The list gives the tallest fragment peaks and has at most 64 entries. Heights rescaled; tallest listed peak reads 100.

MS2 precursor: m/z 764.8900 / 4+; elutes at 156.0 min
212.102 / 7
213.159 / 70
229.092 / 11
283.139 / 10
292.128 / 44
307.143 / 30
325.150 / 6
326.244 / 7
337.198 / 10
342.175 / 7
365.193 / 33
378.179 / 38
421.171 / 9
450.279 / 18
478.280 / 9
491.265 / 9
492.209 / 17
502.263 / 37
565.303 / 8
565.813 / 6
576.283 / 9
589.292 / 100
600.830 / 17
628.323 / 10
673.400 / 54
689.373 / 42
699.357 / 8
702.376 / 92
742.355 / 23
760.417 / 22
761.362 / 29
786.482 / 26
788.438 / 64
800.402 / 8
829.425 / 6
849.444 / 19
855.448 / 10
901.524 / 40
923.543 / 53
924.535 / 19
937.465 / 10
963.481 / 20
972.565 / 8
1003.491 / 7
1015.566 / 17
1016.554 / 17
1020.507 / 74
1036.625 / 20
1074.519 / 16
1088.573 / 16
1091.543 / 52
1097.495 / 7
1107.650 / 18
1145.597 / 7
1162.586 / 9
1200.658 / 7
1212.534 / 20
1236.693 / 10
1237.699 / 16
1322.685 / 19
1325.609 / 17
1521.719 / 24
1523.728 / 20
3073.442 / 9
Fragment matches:
307.143,y(2)
378.179,y(3)
491.265,y(4)
628.323,y(5)
699.357,y(6)
800.402,y(7)
937.465,y(8)
1097.495,y(9)
1212.534,y(10)
1325.609,y(11)
1521.719,y(13)
761.362,y(13)^2+
213.159,b(2)
326.244,b(3)
673.400,b(6)-H2O
283.139,PGQ internal
292.128,AGY internal
Peptide call: VIILN[Deamidated]HPGQISAGYAPVLDC[Carbamidomethyl]HTAHIAC[Carbamidomethyl]K
How sure: toss-up, 40%
Runners-up: VIILNHPGQ[Deamidated]ISAGYAPVLDC[Carbamidomethyl]HTAHIAC[Carbamidomethyl]K (long shot, 35%); VIILNHPGQISAGYAPVLDC[Carbamidomethyl]HTAHIAC[Carbamidomethyl]K as its M+1 isotope (long shot, 15%)
Protein: Elongation factor 1-alpha 1 (EEF1A1, P68104)
Protein positions: 344-371

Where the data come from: The sample comes from Homo sapiens. Sample conditions: method: SILAC spike-in standard, Q Exactive LC-MS/MS. Tandem mass spectra were obtained by HCD.